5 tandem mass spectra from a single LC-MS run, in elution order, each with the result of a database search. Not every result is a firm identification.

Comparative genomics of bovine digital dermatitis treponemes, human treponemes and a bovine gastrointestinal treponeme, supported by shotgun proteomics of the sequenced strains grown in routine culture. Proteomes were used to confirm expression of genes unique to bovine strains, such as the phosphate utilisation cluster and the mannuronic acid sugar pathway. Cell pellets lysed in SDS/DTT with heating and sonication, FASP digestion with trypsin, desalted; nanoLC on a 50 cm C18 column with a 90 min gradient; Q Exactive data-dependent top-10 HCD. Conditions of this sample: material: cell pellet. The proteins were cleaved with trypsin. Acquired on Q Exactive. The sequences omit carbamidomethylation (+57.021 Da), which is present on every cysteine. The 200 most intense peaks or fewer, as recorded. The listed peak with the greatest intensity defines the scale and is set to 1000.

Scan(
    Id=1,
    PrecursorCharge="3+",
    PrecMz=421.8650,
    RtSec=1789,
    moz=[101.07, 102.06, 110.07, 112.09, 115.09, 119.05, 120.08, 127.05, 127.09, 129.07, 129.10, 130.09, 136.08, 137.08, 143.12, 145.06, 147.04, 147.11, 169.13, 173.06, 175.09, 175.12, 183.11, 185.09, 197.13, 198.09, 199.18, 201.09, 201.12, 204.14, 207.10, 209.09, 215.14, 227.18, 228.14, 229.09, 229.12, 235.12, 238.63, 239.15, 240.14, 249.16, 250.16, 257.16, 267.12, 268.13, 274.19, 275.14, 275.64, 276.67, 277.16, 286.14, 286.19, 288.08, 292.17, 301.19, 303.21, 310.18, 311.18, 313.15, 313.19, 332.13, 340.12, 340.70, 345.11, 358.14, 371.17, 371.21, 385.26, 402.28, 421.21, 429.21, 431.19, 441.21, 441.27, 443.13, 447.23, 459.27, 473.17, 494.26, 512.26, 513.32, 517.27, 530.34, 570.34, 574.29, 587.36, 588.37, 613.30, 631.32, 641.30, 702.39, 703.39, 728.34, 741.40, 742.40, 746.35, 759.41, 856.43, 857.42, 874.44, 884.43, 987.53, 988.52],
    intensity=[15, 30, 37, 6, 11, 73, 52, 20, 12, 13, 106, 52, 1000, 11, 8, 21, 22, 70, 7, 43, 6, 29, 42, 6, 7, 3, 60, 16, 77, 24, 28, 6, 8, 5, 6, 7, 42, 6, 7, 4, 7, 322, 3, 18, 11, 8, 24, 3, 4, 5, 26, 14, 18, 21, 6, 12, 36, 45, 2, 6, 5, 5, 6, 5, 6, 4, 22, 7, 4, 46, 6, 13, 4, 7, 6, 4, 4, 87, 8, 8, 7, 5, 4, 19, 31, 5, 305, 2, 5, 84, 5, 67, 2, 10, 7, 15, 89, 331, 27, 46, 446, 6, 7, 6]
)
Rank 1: YKEMAEAMYK
Confidence: 60%
Next best: something else [40%]
Matched peaks:
136.08 → imm(Y)
129.10 → y1-H2O
147.11 → y1
130.09 → y1-NH3
310.18 → y2
102.06 → imm(E)
137.08 → imm(Y) 13C
512.26 → y4
441.21 → y3
292.17 → b2
641.30 → y5
332.13 → internal EMA
275.14 → b2-NH3
311.18 → y2 13C
Probable co-eluting peptide: YIIDGDGQVRK, charge 3, m/z 421.90; its peaks: b2 277.16, y2 303.21, y3 402.28, y4 530.34, y5 587.36, y6 702.39, y7 759.41, y8 874.44, y9 987.53

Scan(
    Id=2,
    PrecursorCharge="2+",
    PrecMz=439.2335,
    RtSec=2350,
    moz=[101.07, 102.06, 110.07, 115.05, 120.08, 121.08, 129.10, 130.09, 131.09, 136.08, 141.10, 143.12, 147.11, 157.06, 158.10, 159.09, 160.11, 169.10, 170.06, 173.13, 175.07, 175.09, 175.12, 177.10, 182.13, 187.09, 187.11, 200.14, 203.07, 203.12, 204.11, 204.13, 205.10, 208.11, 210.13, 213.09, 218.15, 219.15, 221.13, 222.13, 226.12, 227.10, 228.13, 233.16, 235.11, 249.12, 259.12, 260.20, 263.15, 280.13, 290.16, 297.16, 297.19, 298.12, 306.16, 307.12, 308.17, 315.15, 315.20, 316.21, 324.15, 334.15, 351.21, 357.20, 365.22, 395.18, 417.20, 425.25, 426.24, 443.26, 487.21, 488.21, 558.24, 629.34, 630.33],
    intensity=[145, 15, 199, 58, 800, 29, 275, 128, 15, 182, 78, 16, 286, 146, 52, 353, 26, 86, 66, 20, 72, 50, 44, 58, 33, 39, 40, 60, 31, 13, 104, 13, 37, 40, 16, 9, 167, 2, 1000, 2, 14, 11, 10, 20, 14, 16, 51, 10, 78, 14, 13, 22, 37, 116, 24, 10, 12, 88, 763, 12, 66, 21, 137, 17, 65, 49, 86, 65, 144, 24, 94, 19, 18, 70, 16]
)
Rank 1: TFWQPAK
Confidence: 99%
Modified residues: none | Error: +3.5 ppm
Matched peaks:
221.13 → a2
120.08 → imm(F)
315.20 → y3
159.09 → imm(W)
147.11 → y1
129.10 → y1-H2O
218.15 → y2
101.07 → imm(Q)
426.24 → y4-NH3
130.09 → y1-NH3
315.15 → internal WQ
169.10 → internal PA
141.10 → internal PA-CO
629.34 → y5
425.25 → y4-H2O
200.14 → y2-H2O
297.19 → y3-H2O
121.08 → imm(F) 13C
443.26 → y4
306.16 → internal FW-CO
297.16 → internal QPA
334.15 → internal FW
249.12 → b2
131.09 → y1-NH3 13C
226.12 → internal QP
316.21 → y3 13C
222.13 → a2 13C

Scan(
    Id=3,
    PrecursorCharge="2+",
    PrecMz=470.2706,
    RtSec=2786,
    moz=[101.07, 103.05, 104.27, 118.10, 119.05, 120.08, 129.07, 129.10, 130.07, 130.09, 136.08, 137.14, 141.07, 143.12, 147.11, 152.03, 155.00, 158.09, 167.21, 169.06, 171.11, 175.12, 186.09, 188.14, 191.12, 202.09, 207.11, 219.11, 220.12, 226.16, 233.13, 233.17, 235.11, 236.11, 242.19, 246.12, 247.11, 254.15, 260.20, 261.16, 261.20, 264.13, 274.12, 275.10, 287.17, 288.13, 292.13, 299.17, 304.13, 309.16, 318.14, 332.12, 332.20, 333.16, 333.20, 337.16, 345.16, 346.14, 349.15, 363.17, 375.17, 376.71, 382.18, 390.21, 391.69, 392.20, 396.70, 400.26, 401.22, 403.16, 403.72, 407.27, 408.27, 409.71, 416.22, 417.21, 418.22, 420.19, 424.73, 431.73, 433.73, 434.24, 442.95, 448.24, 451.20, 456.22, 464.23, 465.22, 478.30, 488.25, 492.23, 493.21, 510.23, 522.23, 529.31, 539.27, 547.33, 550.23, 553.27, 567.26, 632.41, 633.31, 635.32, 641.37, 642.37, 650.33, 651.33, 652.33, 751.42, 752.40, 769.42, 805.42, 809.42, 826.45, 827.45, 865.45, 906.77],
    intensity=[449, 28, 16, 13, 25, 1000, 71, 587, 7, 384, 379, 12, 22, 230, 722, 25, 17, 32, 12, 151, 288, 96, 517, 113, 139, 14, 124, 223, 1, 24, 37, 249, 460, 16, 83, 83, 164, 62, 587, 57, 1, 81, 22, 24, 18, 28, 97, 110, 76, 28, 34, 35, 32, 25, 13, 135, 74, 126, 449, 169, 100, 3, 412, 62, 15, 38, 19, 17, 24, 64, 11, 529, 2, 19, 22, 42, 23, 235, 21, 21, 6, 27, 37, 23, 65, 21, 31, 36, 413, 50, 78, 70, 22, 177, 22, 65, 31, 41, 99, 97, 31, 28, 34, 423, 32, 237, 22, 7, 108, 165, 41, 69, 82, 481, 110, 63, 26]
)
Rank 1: LGQYAFLK
Confidence: 99%
Modified residues: none | Error: +4.4 ppm
Matched peaks:
120.08 → imm(F)
147.11 → y1
129.10 → y1-H2O
260.20 → y2
407.27 → y3
186.09 → internal GQ
826.45 → y7
235.11 → internal YA
349.15 → internal GQY
641.37 → y5
478.30 → y4
382.18 → internal YAF
130.09 → y1-NH3
136.08 → imm(Y)
171.11 → b2
233.17 → internal FL-CO
420.19 → internal GQYA
143.12 → a2
219.11 → internal AF
363.17 → internal QYA
752.40 → y6-NH3
191.12 → internal AF-CO
207.11 → internal YA-CO
299.17 → b3
827.45 → y7 13C
292.13 → internal QY
242.19 → y2-H2O
809.42 → y7-NH3
264.13 → internal QY-CO
261.16 → internal FL
769.42 → y6
158.09 → internal GQ-CO
642.37 → y5 13C
332.20 → internal AFL
510.23 → internal QYAF
236.11 → internal YA 13C
408.27 → y3 13C
261.20 → y2 13C
220.12 → internal AF 13C

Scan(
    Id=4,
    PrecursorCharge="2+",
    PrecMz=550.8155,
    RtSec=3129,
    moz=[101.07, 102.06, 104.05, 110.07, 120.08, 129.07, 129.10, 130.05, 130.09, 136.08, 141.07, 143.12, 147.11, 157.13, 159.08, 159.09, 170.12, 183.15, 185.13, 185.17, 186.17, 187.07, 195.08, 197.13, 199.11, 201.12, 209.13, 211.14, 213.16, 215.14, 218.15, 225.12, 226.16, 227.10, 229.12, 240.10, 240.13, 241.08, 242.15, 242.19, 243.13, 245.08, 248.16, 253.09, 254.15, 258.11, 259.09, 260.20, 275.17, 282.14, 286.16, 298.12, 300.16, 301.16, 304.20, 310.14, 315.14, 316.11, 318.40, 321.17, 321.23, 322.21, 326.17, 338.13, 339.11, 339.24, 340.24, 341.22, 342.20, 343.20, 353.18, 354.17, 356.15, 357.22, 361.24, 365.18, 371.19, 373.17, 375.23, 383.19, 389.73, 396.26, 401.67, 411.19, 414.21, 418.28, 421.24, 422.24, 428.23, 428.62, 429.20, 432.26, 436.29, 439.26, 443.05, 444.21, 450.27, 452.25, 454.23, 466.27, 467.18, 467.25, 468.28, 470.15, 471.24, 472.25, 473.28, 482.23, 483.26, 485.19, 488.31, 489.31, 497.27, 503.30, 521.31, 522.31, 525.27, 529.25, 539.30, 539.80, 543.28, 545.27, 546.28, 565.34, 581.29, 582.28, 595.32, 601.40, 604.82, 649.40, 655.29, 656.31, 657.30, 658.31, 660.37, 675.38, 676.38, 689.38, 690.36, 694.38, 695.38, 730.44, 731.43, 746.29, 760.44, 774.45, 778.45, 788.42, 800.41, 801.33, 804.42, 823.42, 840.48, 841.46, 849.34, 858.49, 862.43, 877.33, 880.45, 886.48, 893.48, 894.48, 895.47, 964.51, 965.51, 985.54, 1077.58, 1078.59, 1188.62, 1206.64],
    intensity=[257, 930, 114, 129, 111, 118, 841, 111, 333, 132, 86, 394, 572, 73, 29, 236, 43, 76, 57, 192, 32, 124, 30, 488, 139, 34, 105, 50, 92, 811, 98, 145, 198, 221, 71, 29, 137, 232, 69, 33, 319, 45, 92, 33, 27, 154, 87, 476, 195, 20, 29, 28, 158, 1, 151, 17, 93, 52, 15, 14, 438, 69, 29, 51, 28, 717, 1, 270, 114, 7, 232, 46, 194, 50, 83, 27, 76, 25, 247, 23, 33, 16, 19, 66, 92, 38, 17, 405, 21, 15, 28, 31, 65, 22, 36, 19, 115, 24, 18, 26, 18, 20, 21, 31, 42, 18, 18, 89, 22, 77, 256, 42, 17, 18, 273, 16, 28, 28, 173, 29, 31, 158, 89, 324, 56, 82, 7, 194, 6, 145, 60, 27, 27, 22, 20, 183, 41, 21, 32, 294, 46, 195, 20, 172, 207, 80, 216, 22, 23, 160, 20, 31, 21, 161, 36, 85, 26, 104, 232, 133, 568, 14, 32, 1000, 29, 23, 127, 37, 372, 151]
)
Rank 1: ELQEIIDIK
Confidence: 99%
Modified residues: none | Error: +3.6 ppm
Matched peaks:
102.06 → a1
129.10 → y1-H2O
215.14 → a2
147.11 → y1
260.20 → y2
130.09 → y1-NH3
243.13 → b2
101.07 → imm(Q)
488.31 → y4
375.23 → y3
353.18 → b3-H2O
730.44 → y6
601.40 → y5
841.46 → y7-NH3
225.12 → b2-H2O
342.20 → internal IID
482.23 → b4-H2O
858.49 → y7
371.19 → b3
357.22 → y3-H2O
354.17 → b3-NH3
471.24 → internal EIID
242.19 → y2-H2O
823.42 → b7-H2O
840.48 → y7-H2O
731.43 → y6 13C
472.25 → internal EIID 13C
421.24 → y7-NH3²⁺
343.20 → internal IID 13C
Probable co-eluting peptide: KPIPEEEGLELADEKVFGAK, charge 4, m/z 550.55; its peaks: y2 218.15, b2 226.16, y3 275.17, b3 339.24, y4 422.24, b4 436.29, y5 521.31, b5 565.34, b6 694.38, y7 778.45, b8 880.45, y8 893.48, y9 964.51, y11 1206.64

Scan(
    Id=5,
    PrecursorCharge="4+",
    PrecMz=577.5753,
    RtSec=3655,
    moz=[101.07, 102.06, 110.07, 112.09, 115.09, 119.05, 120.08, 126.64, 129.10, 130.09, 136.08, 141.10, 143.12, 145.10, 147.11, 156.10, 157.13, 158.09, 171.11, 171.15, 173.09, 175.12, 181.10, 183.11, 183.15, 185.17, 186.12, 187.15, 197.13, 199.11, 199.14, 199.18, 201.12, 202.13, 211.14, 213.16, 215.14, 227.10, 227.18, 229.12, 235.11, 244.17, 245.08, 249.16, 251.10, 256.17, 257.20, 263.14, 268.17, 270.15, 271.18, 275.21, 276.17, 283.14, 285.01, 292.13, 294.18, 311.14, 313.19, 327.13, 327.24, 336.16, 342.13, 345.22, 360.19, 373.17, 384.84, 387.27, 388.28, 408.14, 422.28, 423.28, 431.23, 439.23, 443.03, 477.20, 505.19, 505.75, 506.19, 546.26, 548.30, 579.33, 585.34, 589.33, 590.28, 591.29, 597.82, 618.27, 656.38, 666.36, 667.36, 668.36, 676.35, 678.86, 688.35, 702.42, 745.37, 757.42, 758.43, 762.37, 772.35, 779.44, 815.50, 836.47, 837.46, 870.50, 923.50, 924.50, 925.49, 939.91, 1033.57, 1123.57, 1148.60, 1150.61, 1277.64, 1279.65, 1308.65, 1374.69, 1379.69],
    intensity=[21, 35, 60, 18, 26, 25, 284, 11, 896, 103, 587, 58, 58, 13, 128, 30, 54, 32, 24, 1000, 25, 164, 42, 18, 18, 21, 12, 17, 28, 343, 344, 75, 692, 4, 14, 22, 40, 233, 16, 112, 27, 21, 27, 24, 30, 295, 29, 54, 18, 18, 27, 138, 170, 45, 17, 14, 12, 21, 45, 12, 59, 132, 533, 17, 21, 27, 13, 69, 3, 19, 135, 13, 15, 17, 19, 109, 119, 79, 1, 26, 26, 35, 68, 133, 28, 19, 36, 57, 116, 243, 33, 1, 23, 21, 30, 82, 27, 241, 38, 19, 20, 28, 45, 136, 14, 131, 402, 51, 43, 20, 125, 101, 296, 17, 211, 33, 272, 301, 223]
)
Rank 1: IGAQHHTAHGLANALLISDVIR
Confidence: 90%
Modified residues: none | Error: +4.9 ppm
Matched peaks:
1308.65 → b13
1379.69 → b14
175.12 → y1
589.33 → y5
1033.57 → y19²⁺
1123.57 → b11
702.42 → y6
505.75 → b10²⁺
387.27 → y3
110.07 → imm(H)
143.12 → a2
815.50 → y7
597.82 → b12²⁺
158.09 → y1-NH3
745.37 → b7
271.18 → y2-NH3
171.11 → b2
101.07 → imm(Q)
112.09 → imm(R-NH3)
388.28 → y3 13C
Probable co-eluting peptide: VVGVPEDYLTAYFKK, charge 3, m/z 576.98; its peaks: y1 147.11, b2 199.14, b3 256.17, y2 275.21, y3 422.28, y4 585.34, y5 656.38, y6 757.42, y7 870.50, y9 1148.60, y10 1277.64, y11 1374.69